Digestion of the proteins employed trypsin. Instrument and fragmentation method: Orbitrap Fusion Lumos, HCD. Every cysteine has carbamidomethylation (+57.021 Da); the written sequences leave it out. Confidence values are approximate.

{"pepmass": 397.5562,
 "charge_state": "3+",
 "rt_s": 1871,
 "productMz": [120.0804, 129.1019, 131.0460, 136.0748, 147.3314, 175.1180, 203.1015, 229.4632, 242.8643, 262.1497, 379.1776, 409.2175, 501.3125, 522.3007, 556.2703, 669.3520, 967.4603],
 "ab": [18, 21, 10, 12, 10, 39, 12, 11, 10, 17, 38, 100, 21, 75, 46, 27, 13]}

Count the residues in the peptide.
Its length is 11 residues.

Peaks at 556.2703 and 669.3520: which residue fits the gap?
Peak-to-peak difference 113.0817; matches leucine or isoleucine (L/I), residue mass 113.0841.

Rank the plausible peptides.
KDGPSALIFSR, probability 99%

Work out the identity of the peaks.
120.0804	imm F
175.1180	y1
262.1497	y2
409.2175	y3
522.3007	y4
556.2703	b6
669.3520	b7

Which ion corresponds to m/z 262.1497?
m/z 262.1497 is y2: the last 2 residues (SR), charge 1+.

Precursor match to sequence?
Calculation gives m/z 397.5558, hence an error of +1.0 ppm.